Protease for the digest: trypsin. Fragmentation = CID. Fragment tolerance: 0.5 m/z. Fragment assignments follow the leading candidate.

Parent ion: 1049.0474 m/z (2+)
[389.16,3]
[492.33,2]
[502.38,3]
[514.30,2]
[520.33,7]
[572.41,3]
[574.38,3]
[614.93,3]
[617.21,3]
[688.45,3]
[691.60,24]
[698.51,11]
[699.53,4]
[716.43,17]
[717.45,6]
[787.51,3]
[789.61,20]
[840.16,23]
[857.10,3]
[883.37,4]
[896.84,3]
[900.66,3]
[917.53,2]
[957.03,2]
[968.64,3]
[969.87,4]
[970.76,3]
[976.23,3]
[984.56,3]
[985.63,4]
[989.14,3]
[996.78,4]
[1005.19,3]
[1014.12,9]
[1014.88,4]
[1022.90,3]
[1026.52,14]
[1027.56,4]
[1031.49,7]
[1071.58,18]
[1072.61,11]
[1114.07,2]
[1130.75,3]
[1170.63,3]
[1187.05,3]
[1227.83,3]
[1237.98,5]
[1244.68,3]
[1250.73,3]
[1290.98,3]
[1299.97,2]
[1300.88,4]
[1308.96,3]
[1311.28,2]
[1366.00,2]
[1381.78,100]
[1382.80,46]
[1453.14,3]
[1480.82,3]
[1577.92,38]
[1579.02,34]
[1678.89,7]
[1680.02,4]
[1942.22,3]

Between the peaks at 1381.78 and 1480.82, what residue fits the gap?
The separation is 99.04, consistent with valine (V) at residue mass 99.07.

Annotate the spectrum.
{"492.33": "a5", "502.38": "b5-H2O", "520.33": "b5", "572.41": "y5", "688.45": "a7", "691.60": "y14^2", "698.51": "b7-H2O", "699.53": "b7-H2O+i", "716.43": "b7", "717.45": "b7+i", "789.61": "y16^2", "840.16": "y17^2", "917.53": "y8", "1026.52": "b11", "1027.56": "b11+i", "1071.58": "y10", "1072.61": "y10+i", "1170.63": "y11", "1381.78": "y14", "1382.80": "y14+i", "1480.82": "y15", "1577.92": "y16", "1579.02": "y16+i", "1678.89": "y17", "1680.02": "y17+i"}

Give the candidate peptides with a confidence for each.
1. ASFITPVPGGVGPMTITMLAH (99%)

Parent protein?
Bifunctional protein FolD (folD, P54382), residues 252 to 272.

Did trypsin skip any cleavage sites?
No, none.

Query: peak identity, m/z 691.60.
The peak at m/z 691.60 is assigned to y14^2, which represents the last 14 residues (PGGVGPMTITMLAH), charge 2+.

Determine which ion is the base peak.
At m/z 1381.78 the ion is y14, which denotes the last 14 residues (PGGVGPMTITMLAH), charge 1+.